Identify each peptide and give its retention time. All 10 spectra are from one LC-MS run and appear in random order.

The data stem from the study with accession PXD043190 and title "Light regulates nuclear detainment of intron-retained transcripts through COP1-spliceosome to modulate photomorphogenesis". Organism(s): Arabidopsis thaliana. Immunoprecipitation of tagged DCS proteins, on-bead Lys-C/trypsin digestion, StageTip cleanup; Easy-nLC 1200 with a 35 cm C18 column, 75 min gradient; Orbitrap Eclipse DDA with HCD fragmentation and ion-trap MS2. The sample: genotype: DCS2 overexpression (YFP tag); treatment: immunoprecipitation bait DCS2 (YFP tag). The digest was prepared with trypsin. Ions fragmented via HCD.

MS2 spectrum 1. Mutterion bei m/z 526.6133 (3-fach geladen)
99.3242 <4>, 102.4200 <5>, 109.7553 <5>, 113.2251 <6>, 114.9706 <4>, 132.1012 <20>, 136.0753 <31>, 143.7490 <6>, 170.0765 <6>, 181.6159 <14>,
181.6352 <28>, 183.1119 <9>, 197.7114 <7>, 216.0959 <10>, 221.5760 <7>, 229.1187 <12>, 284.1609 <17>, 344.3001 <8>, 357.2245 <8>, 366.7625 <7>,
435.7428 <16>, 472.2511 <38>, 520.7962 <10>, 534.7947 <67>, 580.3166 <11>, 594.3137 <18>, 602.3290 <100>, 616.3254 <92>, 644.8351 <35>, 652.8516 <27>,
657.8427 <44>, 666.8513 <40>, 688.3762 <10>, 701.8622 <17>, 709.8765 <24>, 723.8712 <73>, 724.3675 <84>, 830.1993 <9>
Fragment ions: 132.1012 is y1; 357.2245 is b3; 472.2511 is b4; 435.7428 is b7^2; 534.7947 is b9^2; 616.3254 is b10^2; 666.8513 is b11^2; 723.8712 is b12^2; 229.1187 is y2-NH3; 657.8427 is b11-H2O^2; 216.0959 is internal-TN; 136.0753 is Imm-Y; 724.3675 is b12^2 iso1
Possible sequences:
  RSLDIERPTYTNL	99%
Retention time: 65.2 min

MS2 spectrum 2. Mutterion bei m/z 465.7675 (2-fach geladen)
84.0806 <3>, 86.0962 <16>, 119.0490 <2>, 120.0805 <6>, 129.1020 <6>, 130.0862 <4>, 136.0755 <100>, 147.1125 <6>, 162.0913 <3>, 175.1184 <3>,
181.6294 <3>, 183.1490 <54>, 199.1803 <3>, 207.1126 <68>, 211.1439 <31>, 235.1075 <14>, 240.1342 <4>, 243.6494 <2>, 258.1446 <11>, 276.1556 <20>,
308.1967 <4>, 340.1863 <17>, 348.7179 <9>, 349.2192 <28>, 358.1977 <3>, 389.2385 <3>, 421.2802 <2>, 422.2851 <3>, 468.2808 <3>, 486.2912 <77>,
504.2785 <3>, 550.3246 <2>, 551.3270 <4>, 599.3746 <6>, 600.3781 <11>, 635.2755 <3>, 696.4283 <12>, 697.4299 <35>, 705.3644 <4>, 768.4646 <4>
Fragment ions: 147.1125 is y1; 276.1556 is y2; 389.2385 is y3; 486.2912 is y4; 243.6494 is y4^2; 599.3746 is y5; 696.4283 is y6; 348.7179 is y6^2; 235.1075 is b2; 129.1020 is y1-H2O; 130.0862 is y1-NH3; 258.1446 is y2-H2O; 468.2808 is y4-H2O; 207.1126 is a2; 183.1490 is internal-PL-CO; 211.1439 is internal-PL; 308.1967 is internal-PLP; 340.1863 is internal-PIE; 421.2802 is internal-PLPI; 550.3246 is internal-PLPIE; 84.0806 is Imm-K-NH3; 86.0962 is Imm-L/I; 136.0755 is Imm-Y
Possible sequences:
  YAPLPIEK	99%
Retention time: 49.6 min

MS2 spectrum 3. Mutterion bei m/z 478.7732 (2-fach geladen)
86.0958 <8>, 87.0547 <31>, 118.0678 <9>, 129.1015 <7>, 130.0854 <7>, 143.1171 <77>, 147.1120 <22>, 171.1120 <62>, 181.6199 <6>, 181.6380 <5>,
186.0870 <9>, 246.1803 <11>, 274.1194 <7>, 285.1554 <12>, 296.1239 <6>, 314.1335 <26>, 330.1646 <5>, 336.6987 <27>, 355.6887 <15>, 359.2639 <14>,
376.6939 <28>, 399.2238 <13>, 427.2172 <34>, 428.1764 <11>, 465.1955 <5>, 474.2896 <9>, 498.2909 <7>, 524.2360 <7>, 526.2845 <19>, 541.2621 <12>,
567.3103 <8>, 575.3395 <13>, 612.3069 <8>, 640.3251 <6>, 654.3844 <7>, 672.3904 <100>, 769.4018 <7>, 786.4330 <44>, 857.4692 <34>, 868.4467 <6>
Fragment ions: 147.1120 is y1; 246.1803 is y2; 359.2639 is y3; 474.2896 is y4; 575.3395 is y5; 672.3904 is y6; 336.6987 is y6^2; 786.4330 is y7; 857.4692 is y8; 171.1120 is b2; 285.1554 is b3; 129.1015 is y1-H2O; 130.0854 is y1-NH3; 654.3844 is y6-H2O; 769.4018 is y7-NH3; 143.1171 is a2; 186.0870 is internal-AN; 296.1239 is internal-PTD-H2O; 314.1335 is internal-PTD; 330.1646 is internal-TDL; 427.2172 is internal-PTDL; 428.1764 is internal-NPTD; 526.2845 is internal-PTDLV; 86.0958 is Imm-L/I; 87.0547 is Imm-N
Possible sequences:
  VANPTDLVK	99%
Retention time: 45.1 min

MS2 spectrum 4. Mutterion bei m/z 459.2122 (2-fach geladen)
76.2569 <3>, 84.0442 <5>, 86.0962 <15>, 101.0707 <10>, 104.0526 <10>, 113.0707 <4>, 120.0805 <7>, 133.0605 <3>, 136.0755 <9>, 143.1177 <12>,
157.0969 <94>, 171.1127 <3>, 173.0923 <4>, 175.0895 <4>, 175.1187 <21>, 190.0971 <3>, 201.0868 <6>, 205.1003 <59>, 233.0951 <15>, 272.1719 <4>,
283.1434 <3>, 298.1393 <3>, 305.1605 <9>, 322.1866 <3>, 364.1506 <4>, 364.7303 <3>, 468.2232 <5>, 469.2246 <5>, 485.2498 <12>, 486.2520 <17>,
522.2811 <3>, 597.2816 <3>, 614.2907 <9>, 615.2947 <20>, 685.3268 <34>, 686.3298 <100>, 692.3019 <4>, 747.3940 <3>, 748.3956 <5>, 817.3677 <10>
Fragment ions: 175.1187 is y1; 322.1866 is y2; 485.2498 is y3; 614.2907 is y4; 685.3268 is y5; 233.0951 is b2; 305.1605 is y2-NH3; 468.2232 is y3-NH3; 205.1003 is a2; 364.1506 is internal-AEY; 84.0442 is Imm-E-H2O; 104.0526 is Imm-M; 120.0805 is Imm-F; 136.0755 is Imm-Y
Possible sequences:
  TMAEYFR	99%
Retention time: 46.3 min

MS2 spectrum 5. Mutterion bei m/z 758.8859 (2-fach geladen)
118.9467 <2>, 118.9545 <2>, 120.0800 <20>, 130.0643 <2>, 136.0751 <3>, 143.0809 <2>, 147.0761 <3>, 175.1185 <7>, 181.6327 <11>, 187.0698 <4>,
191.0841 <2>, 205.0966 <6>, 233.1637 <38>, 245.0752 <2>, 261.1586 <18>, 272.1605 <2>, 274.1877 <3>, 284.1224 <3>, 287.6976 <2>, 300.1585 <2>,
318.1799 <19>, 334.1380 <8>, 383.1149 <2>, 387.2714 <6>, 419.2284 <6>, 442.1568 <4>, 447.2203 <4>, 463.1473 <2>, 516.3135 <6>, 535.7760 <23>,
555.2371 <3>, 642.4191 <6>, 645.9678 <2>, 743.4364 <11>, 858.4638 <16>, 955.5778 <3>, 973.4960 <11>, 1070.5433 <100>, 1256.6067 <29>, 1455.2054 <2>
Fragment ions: 175.1185 is y1; 274.1877 is y2; 387.2714 is y3; 516.3135 is y4; 743.4364 is y6; 858.4638 is y7; 973.4960 is y8; 1070.5433 is y9; 535.7760 is y9^2; 1256.6067 is y11; 261.1586 is b2; 318.1799 is b3; 447.2203 is b4; 233.1637 is a2; 419.2284 is a4; 187.0698 is internal-GE; 205.0966 is internal-FG; 284.1224 is internal-GEP; 334.1380 is internal-FGE; 442.1568 is internal-PDDN; 555.2371 is internal-PDDNI; 120.0800 is Imm-F
Possible sequences:
  LFGEPDDNIEIVR	99%
Retention time: 88.4 min

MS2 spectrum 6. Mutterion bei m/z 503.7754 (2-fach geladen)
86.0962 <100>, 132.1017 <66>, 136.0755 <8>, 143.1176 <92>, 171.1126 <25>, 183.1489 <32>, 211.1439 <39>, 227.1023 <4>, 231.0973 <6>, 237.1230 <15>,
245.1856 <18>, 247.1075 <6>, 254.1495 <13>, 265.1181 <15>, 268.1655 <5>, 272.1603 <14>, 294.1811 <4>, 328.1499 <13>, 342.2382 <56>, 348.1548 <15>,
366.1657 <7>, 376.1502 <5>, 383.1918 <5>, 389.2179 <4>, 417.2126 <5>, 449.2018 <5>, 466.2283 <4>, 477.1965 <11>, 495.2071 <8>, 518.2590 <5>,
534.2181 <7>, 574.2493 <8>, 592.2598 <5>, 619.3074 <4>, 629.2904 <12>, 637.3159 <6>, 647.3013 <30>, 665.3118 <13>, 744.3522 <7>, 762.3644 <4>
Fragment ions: 132.1017 is y1; 245.1856 is y2; 342.2382 is y3; 171.1126 is b2; 272.1603 is b3; 665.3118 is b6; 762.3644 is b7; 254.1495 is b3-H2O; 417.2126 is b4-H2O; 518.2590 is b5-H2O; 647.3013 is b6-H2O; 744.3522 is b7-H2O; 143.1176 is a2; 637.3159 is a6; 183.1489 is internal-PL-CO; 211.1439 is internal-PL; 227.1023 is internal-EP; 231.0973 is internal-TE; 237.1230 is internal-TY-CO; 247.1075 is internal-TY-H2O; 265.1181 is internal-TY; 328.1499 is internal-TEP; 348.1548 is internal-TYT-H2O; 366.1657 is internal-TYT; 495.2071 is internal-TYTE; 86.0962 is Imm-L/I; 136.0755 is Imm-Y
Possible sequences:
  GITYTEPLL	99%
Retention time: 92.8 min

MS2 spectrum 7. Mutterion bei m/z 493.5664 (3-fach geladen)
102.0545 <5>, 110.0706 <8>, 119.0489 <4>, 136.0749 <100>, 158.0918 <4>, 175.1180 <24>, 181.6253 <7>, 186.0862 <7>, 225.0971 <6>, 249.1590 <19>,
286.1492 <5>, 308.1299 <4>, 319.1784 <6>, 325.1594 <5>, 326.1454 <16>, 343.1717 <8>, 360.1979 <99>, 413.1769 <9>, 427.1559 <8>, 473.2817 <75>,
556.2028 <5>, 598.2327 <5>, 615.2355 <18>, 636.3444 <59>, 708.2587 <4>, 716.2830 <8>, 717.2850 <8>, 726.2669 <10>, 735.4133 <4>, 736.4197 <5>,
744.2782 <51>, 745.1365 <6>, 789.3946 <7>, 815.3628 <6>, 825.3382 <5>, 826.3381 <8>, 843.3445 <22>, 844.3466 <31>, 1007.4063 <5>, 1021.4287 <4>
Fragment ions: 175.1180 is y1; 360.1979 is y3; 473.2817 is y4; 636.3444 is y5; 735.4133 is y6; 326.1454 is b3; 413.1769 is b4; 615.2355 is b6; 744.2782 is b7; 843.3445 is b8; 158.0918 is y1-NH3; 286.1492 is y2-NH3; 343.1717 is y3-NH3; 726.2669 is b7-H2O; 825.3382 is b8-H2O; 716.2830 is a7; 186.0862 is internal-GQ; 225.0971 is internal-HS; 427.1559 is internal-HSSD; 102.0545 is Imm-E; 110.0706 is Imm-H; 136.0749 is Imm-Y
Possible sequences:
  STHSSDEVYLGQR	99%
Retention time: 27.6 min

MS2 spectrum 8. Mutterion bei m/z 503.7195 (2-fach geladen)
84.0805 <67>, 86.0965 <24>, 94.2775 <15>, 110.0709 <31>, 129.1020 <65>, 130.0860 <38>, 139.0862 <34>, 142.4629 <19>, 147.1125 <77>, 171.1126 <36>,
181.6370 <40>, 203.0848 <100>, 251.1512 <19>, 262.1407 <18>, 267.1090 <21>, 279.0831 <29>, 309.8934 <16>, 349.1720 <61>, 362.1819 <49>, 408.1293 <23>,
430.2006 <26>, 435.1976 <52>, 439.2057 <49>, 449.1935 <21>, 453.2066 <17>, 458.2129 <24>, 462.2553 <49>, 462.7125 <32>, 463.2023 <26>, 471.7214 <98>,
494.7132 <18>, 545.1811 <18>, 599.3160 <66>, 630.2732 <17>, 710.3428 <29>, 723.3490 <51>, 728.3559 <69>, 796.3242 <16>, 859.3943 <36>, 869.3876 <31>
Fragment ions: 147.1125 is y1; 262.1407 is y2; 349.1720 is y3; 462.2553 is y4; 599.3160 is y5; 728.3559 is y6; 859.3943 is y7; 430.2006 is y7^2; 279.0831 is b2; 408.1293 is b3; 545.1811 is b4; 129.1020 is y1-H2O; 130.0860 is y1-NH3; 710.3428 is y6-H2O; 796.3242 is b7-CH4SO; 471.7214 is precursor-CH4SO^2; 494.7132 is precursor-H2O^2; 251.1512 is internal-HL; 267.1090 is internal-EH; 453.2066 is internal-HLSD; 84.0805 is Imm-K-NH3; 86.0965 is Imm-L/I; 110.0709 is Imm-H
Possible sequences:
  M[Oxidation]MEHLSDK	98%
Retention time: 17.8 min

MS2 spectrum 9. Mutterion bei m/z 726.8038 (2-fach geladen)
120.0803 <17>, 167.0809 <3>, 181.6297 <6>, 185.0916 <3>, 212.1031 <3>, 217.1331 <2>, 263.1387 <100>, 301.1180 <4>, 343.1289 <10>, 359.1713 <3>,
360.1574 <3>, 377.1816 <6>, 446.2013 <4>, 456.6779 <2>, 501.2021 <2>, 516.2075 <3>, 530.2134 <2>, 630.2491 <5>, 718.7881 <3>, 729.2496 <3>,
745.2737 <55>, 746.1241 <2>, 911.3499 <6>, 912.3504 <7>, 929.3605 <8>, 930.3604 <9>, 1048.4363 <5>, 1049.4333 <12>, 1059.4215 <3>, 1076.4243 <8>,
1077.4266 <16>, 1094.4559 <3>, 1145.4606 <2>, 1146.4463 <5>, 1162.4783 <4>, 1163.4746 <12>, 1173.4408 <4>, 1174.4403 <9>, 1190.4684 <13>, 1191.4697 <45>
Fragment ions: 263.1387 is y2; 377.1816 is y3; 501.2021 is b4; 630.2491 is b5; 745.2737 is b6; 929.3605 is b8; 1076.4243 is b9; 1190.4684 is b10; 359.1713 is y3-H2O; 360.1574 is y3-NH3; 911.3499 is b8-H2O; 1173.4408 is b10-NH3; 1048.4363 is a9; 1162.4783 is a10; 167.0809 is internal-PS-H2O; 185.0916 is internal-PS; 212.1031 is internal-NP; 446.2013 is internal-PSFN; 516.2075 is internal-DRDE; 120.0803 is Imm-F; 930.3604 is b8 iso1
Possible sequences:
  NDRDEDPSFNPF	99%
Retention time: 73.4 min

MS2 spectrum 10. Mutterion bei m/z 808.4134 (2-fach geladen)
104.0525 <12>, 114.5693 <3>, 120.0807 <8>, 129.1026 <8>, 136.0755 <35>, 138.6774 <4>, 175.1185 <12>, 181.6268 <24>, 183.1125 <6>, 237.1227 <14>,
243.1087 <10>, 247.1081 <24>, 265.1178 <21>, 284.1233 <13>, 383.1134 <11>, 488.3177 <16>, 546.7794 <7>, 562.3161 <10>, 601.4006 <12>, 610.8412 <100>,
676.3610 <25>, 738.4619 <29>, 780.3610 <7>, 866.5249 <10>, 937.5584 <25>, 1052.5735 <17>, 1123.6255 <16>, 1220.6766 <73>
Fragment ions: 175.1185 is y1; 488.3177 is y4; 601.4006 is y5; 738.4619 is y6; 866.5249 is y7; 937.5584 is y8; 1052.5735 is y9; 1123.6255 is y10; 562.3161 is y10^2; 1220.6766 is y11; 610.8412 is y11^2; 676.3610 is y12^2; 265.1178 is b2; 247.1081 is b2-H2O; 237.1227 is a2; 284.1233 is internal-PAD; 104.0525 is Imm-M; 136.0755 is Imm-Y
Possible sequences:
  YTMPADAQHITVLR	99%
Retention time: 68.4 min